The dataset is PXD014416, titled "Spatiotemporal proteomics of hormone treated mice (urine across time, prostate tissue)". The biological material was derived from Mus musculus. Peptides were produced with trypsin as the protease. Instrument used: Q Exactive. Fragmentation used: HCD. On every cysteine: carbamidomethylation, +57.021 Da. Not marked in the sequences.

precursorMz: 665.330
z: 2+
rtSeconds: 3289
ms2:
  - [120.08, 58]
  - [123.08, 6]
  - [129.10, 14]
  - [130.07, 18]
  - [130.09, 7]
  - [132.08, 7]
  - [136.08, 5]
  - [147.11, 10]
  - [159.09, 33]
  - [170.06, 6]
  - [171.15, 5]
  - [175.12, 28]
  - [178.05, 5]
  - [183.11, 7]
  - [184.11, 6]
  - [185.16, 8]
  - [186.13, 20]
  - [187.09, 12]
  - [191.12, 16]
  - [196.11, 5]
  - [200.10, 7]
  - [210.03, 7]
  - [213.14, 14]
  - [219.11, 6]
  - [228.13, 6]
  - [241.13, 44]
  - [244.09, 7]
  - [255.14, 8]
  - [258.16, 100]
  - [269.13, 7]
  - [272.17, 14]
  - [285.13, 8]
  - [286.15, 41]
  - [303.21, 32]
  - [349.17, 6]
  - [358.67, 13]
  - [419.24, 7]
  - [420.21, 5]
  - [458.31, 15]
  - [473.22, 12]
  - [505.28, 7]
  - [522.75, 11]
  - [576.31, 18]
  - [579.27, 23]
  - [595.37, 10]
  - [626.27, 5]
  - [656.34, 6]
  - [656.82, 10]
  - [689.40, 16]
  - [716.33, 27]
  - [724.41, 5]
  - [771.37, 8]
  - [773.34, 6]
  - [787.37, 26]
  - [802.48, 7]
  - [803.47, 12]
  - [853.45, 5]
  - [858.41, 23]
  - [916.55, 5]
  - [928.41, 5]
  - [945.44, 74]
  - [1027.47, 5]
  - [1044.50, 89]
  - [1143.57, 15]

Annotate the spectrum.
{"y1 +R": 175.12, "y2 +P": 272.17, "y3 +F": 419.24, "y4 +C": 579.27, "y5 +H": 716.33, "y5²⁺": 358.67, "y6 +A": 787.37, "y7 +A": 858.41, "y8 +S": 945.44, "y8²⁺": 473.22, "y9 +V": 1044.50, "y9²⁺": 522.75, "y10 +V": 1143.57, "b2 +WV": 286.15, "y2-NH3": 255.14, "y8-NH3": 928.41, "y9-NH3": 1027.47, "a2": 258.16, "prec-NH3²⁺": 656.82, "immonium F": 120.08, "immonium W": 159.09}

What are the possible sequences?
WVVSAAHCFPR - secure

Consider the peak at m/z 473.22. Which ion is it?
Identity of m/z 473.22: y8²⁺ - the last 8 residues (SAAHCFPR), charge 2+.

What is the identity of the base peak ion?
At m/z 258.16: a2, corresponding to the first 2 residues (WV), charge 1+, minus CO.

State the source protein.
Prostasin (Prss8, Q9ESD1), residues 79 to 89.